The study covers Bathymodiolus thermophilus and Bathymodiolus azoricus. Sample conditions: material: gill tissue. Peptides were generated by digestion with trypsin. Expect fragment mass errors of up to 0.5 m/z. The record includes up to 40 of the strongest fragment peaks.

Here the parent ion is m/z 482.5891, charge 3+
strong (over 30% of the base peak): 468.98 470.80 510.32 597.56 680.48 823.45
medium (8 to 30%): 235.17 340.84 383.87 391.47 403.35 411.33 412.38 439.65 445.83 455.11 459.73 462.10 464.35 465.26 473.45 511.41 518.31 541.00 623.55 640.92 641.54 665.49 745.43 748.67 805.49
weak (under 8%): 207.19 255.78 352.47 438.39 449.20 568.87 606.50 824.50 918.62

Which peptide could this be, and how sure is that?
FSITTDTGIVTYK
Probability correct: 99%

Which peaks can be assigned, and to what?
411.33: y3 | 510.32: y4 | 255.78: y4++ | 623.55: y5 | 680.48: y6 | 340.84: y6++ | 391.47: y7++ | 235.17: b2 | 665.49: b6 | 383.87: b7++ | 823.45: b8 | 468.98: b9++ | 518.31: b10++ | 568.87: b11++ | 541.00: y10-H2O++ | 597.56: y11-H2O++ | 640.92: y12-H2O++ | 805.49: b8-H2O | 403.35: b8-H2O++ | 918.62: b9-H2O | 207.19: a2 | 511.41: y4 iso1 | 824.50: b8 iso1

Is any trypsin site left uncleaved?
There are none.